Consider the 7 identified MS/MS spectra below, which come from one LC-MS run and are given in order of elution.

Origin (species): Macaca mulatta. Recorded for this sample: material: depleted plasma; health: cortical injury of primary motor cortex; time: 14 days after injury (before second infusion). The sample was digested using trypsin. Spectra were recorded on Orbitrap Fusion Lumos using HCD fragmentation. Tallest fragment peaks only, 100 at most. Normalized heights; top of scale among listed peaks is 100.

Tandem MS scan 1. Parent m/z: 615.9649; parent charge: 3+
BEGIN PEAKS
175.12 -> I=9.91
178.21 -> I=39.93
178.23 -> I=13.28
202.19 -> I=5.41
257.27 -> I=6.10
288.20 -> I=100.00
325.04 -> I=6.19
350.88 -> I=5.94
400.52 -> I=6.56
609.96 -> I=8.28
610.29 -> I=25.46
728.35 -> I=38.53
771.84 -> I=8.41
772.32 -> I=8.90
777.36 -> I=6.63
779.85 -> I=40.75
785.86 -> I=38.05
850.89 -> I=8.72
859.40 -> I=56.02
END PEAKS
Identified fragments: 175.12 -> y1 +R, 288.20 -> y2 +I, 728.35 -> y12^2, 785.86 -> y13^2 +D, 859.40 -> y14^2 +F, 779.85 -> b13^2, 850.89 -> y14-NH3^2, 609.96 -> p-H2O^3, 610.29 -> p-NH3^3
Suggested sequence: KFDGHRC[Carbamidomethyl]TGQQQDIR
Posterior probability: 90%
Formula: C75H120N28O25S; Precursor mass error: +1.5 ppm; Intensity explained: 75%; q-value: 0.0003; Precursor neutral mass: 1844.873 Da; Order not shown by the fragments: G4-D13

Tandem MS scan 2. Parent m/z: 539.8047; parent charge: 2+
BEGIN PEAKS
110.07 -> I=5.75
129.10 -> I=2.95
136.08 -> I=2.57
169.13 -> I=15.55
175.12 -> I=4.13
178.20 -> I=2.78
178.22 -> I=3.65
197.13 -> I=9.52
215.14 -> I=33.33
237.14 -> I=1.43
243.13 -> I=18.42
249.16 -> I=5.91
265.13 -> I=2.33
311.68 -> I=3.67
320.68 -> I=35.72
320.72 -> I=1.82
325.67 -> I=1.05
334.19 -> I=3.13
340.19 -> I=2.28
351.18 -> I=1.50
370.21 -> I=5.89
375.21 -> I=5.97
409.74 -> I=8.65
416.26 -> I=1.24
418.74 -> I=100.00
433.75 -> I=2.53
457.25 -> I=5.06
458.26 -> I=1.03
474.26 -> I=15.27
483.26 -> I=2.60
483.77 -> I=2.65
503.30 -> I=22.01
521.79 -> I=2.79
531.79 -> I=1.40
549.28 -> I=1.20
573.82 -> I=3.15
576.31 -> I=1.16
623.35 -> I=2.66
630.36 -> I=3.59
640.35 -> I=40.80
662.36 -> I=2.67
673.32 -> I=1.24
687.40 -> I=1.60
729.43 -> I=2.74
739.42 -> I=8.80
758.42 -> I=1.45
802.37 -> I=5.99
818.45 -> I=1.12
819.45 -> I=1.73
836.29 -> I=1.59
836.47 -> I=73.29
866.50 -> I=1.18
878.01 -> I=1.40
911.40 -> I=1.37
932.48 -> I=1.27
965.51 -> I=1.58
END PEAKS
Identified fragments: 175.12 -> y1 +R, 416.26 -> y3 +QL, 503.30 -> y4 +S, 640.35 -> y5 +H, 320.68 -> y5^2, 739.42 -> y6 +V, 370.21 -> y6^2, 836.47 -> y7 +P, 418.74 -> y7^2, 965.51 -> y8 +E, 483.26 -> y8^2, 243.13 -> b2 +LE, 340.19 -> b3 +P, 311.68 -> y5-H2O^2, 819.45 -> y7-NH3, 409.74 -> y7-H2O^2, 474.26 -> y8-H2O^2, 215.14 -> a2, 169.13 -> internal-PV-CO, 197.13 -> internal-PV, 237.14 -> internal-VH, 334.19 -> internal-PVH, 549.28 -> internal-PVHSQ, 662.36 -> internal-PVHSQL, 110.07 -> imm H, 483.77 -> y8^2 iso1
Suggested sequence: LEPVHSQLR
Posterior probability: 99%
Formula: C47H79N15O14; Precursor mass error: +1.6 ppm; Intensity explained: 85%; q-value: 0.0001; Precursor neutral mass: 1077.595 Da; Order not shown by the fragments: Q7-L8

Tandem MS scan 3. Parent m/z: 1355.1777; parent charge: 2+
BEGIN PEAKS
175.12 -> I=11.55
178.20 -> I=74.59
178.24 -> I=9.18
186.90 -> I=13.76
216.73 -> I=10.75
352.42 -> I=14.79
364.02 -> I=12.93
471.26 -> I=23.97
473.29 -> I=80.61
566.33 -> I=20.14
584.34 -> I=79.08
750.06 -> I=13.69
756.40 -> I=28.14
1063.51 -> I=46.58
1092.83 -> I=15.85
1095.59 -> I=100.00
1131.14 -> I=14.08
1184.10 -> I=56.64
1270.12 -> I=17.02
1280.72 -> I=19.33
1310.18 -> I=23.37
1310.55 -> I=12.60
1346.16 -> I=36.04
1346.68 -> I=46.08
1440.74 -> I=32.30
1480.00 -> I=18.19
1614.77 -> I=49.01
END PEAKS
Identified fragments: 175.12 -> y1 +R, 473.29 -> y4 +AVQ, 756.40 -> y7 +PAD, 1095.59 -> y10 +PKN, 1440.74 -> y13 +C[Carbamidomethyl]GK, 1063.51 -> y19^2, 1184.10 -> y21^2 +KL, 1270.12 -> y23^2 +GD, 471.26 -> b5, 584.34 -> b6 +L, 1614.77 -> b15, 566.33 -> b6-H2O, 1346.68 -> p-NH3^2
Suggested sequence: AVGDKLPEC[Carbamidomethyl]EAVC[Carbamidomethyl]GKPKNPADAVQR
Posterior probability: 90%
Formula: C113H189N35O38S2; Precursor mass error: +1.3 ppm; Intensity explained: 67%; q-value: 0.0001; Precursor neutral mass: 2708.341 Da; Order not shown by the fragments: A1-V2, G3-D4, P7-V12, C13-K15, P16-N18, P19-D21, A22-Q24

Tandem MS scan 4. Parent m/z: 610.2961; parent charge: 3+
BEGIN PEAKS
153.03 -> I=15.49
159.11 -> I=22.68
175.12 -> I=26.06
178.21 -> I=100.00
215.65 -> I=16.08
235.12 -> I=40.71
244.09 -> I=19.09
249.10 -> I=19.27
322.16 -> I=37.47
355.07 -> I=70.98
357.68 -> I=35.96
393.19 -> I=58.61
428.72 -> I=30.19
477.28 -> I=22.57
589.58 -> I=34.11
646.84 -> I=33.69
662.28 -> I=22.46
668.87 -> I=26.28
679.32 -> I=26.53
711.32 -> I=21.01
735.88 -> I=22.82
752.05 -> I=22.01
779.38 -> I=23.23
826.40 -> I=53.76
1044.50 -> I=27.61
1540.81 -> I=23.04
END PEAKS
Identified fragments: 679.32 -> y7, 826.40 -> y8 +F, 1044.50 -> y10 +AF, 322.16 -> b5^2, 357.68 -> b6^2 +A, 393.19 -> b7^2 +A, 428.72 -> b8^2 +A
Suggested sequence: HRHPDAAAFFDTASTGK
Posterior probability: 90%
Formula: C80H117N25O25; Precursor mass error: +0.7 ppm; Intensity explained: 32%; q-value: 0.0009; Precursor neutral mass: 1827.866 Da; Order not shown by the fragments: H1-D5, D11-K17

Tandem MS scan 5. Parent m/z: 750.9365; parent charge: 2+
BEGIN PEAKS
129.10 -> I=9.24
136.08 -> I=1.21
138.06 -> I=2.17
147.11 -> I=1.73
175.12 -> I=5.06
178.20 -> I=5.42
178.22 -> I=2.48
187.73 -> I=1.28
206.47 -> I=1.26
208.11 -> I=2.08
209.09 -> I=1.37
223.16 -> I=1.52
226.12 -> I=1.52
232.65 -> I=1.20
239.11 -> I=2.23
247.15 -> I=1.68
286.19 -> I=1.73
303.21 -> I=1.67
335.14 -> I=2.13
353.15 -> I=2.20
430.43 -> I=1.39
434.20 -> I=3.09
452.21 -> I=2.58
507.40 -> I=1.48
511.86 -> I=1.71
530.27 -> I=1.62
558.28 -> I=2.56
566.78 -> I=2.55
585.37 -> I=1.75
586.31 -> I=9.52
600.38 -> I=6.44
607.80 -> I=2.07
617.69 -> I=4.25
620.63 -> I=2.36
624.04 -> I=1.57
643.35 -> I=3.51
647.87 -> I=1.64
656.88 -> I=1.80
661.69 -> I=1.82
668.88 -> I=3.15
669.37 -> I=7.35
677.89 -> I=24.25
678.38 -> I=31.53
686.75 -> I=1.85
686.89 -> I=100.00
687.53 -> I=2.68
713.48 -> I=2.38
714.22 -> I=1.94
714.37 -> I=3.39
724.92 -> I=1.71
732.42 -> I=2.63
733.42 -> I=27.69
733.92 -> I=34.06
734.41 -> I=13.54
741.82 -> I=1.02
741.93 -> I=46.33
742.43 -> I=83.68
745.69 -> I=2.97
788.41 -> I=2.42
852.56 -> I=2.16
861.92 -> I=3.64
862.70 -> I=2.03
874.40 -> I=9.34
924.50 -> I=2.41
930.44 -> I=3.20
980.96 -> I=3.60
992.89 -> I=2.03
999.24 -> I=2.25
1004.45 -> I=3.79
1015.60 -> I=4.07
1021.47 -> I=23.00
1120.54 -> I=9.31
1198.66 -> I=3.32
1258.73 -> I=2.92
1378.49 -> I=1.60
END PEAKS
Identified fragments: 147.11 -> y1 +K, 303.21 -> y2 +R, 600.38 -> y5 +PSL, 713.48 -> y6 +L, 226.12 -> b2 +QP, 788.41 -> b7, 1198.66 -> b11, 677.89 -> b12^2 +R, 129.10 -> y1-H2O, 286.19 -> y2-NH3, 1015.60 -> y8-NH3, 1258.73 -> y11-NH3, 208.11 -> b2-H2O, 209.09 -> b2-NH3, 353.15 -> b4-NH3, 452.21 -> b5-NH3, 668.88 -> b12-H2O^2, 669.37 -> b12-NH3^2, 741.93 -> p-H2O^2, 742.43 -> p-NH3^2, 136.08 -> imm Y, 678.38 -> b12^2 iso1
Suggested sequence: QPGSVYRLPSLRK
Posterior probability: 90%
Formula: C67H113N21O18; Precursor mass error: +0.8 ppm; Intensity explained: 42%; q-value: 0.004; Precursor neutral mass: 1499.858 Da; Order not shown by the fragments: Q1-P2, G3-R7, P9-L11
Further peaks fit a co-eluting peptide: KYTHLSC[Carbamidomethyl]NKVFC[Carbamidomethyl]QPWQR, 3+, precursor 751.37. Ions: 175.12 -> y1, 530.27 -> b4, 586.31 -> y4, 643.35 -> b5, 714.37 -> y5, 874.40 -> y6, 1021.47 -> y7, 1120.54 -> y8

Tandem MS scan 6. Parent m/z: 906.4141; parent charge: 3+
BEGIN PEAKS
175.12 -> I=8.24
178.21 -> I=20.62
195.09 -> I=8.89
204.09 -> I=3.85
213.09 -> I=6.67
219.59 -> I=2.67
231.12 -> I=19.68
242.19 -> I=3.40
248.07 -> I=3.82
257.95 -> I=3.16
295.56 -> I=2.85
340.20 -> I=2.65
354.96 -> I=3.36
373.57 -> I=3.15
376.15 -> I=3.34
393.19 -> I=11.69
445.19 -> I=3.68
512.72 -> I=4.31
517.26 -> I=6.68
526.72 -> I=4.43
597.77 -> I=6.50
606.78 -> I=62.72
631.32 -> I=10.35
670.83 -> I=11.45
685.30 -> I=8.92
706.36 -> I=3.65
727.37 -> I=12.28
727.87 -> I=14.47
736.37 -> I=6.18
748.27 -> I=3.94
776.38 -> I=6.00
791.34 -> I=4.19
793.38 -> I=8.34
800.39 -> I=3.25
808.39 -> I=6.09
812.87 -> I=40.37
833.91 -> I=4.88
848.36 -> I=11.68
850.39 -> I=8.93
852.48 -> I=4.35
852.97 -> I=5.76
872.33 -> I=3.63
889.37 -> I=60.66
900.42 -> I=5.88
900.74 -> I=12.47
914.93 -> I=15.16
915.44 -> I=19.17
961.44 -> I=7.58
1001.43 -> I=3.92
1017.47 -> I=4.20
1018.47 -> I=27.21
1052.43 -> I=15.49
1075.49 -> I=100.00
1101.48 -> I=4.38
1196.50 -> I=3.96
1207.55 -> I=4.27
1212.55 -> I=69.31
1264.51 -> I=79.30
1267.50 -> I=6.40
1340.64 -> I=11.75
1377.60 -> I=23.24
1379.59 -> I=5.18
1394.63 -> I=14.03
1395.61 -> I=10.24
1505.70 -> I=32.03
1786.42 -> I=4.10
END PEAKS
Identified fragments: 175.12 -> y1 +R, 393.19 -> y3 +SM, 685.30 -> y5 +YE, 848.36 -> y6 +Y, 961.44 -> y7 +L, 1018.47 -> y8 +G, 1075.49 -> y9 +G, 1212.55 -> y10 +H, 606.78 -> y10^2, 1340.64 -> y11 +K, 670.83 -> y11^2, 727.37 -> y12^2 +I, 914.93 -> y15^2 +YPD, 248.07 -> b2 +C[Carbamidomethyl]S, 517.26 -> b4 +LR, 889.37 -> b7 +PC[Carbamidomethyl]D, 445.19 -> b7^2, 1052.43 -> b8 +Y, 526.72 -> b8^2, 1264.51 -> b10 +PD, 1377.60 -> b11 +I, 1505.70 -> b12 +K, 850.39 -> b14^2 +HG, 597.77 -> y10-H2O^2, 776.38 -> y13-NH3^2, 872.33 -> b7-NH3, 812.87 -> b13-H2O^2, 900.42 -> p-H2O^3, 900.74 -> p-NH3^3, 195.09 -> internal-HG, 213.09 -> internal-PD, 242.19 -> internal-IK, 727.87 -> y12^2 iso1, 915.44 -> y15^2 iso1
Suggested sequence: C[Carbamidomethyl]SLRPC[Carbamidomethyl]DYPDIKHGGLYYESMR
Posterior probability: 99%
Formula: C117H177N33O36S3; Precursor mass error: +0.3 ppm; Intensity explained: 79%; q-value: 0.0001; Precursor neutral mass: 2716.220 Da; Order not shown by the fragments: C1-S2, L3-R4, P5-D7, P9-D10, Y18-E19, S20-M21

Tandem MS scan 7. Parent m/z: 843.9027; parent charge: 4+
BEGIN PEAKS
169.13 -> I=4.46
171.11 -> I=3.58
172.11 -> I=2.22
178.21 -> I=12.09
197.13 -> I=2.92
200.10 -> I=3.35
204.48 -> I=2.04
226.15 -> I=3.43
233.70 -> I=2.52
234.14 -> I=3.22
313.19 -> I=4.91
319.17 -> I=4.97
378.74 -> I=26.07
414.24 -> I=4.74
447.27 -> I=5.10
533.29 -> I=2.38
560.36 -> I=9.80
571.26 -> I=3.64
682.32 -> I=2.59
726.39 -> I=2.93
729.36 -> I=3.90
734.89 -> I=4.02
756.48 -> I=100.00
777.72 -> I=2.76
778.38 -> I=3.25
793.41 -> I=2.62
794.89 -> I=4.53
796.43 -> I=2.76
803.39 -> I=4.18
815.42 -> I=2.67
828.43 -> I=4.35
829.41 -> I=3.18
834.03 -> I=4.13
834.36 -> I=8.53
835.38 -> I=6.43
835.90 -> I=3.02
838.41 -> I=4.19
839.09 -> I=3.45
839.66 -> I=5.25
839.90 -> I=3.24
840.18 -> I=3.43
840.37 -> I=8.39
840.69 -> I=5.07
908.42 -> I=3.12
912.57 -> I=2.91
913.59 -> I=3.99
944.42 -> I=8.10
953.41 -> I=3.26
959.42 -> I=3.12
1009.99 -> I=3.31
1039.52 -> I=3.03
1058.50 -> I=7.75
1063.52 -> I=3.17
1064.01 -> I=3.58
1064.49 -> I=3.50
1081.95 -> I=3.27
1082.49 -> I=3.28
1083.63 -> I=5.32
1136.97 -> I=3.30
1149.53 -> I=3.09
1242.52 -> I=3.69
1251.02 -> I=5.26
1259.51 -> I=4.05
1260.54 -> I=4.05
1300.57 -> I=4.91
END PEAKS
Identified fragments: 319.17 -> y3 +GSR, 447.27 -> y4 +K, 560.36 -> y5 +L, 756.48 -> y7 +PV, 378.74 -> y7^2, 912.57 -> y9 +GV, 1083.63 -> y11 +GN, 734.89 -> y14^2 +PC[Carbamidomethyl]Q, 1058.50 -> y28^3, 200.10 -> b2 +QA, 313.19 -> b3 +L, 1259.51 -> b22^2, 726.39 -> y14-NH3^2, 944.42 -> b16-NH3^2, 1136.97 -> b19-NH3^2, 1251.02 -> b22-NH3^2, 1300.57 -> b23-NH3^2, 172.11 -> a2, 839.66 -> p-NH3^4, 169.13 -> internal-VP-CO, 197.13 -> internal-VP
Suggested sequence: QALEEFQKEVSSC[Carbamidomethyl]HC[Carbamidomethyl]APC[Carbamidomethyl]QGNGVPVLKGSR
Posterior probability: 90%
Formula: C140H226N44O47S3; Precursor mass error: +0.2 ppm; Intensity explained: 56%; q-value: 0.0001; Precursor neutral mass: 3371.582 Da; Order not shown by the fragments: Q1-A2, E4-A16, P17-Q19, G20-N21, P24-V25, G28-R30